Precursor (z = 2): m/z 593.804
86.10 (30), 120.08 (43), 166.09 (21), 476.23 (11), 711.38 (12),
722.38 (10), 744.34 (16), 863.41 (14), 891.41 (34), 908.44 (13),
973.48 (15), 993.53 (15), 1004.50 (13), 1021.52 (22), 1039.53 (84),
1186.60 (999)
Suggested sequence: GRFDREFLF
Estimated probability: 99%
Modified residues: none; Chemical formula: C56H79N15O14; Calculated monoisotopic mass: 1185.5931 Da; Matched intensity: 92%; Neutral mass: 1185.593 Da; Residues the ladder does not order: G1-R2, F3-D4, R5-F7
Annotated peaks: 166.09 = y1, 711.38 = y5, 973.48 = y7, 476.23 = b4, 908.44 = b7, 1021.52 = b8, 744.34 = b6-NH3, 891.41 = b7-NH3, 1004.50 = b8-NH3, 993.53 = a8, 1186.60 = p, 86.10 = immonium L/I, 120.08 = immonium F

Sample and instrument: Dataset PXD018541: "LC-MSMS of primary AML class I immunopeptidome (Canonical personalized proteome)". organism=Homo sapiens. Experimental condition: material: xenograft tumor from NSG mouse; clinical group: acute myeloid leukemia; extract: MHC class I peptides. The analysis was done without digesting the sample with a protease. MS instrument: Q Exactive HF.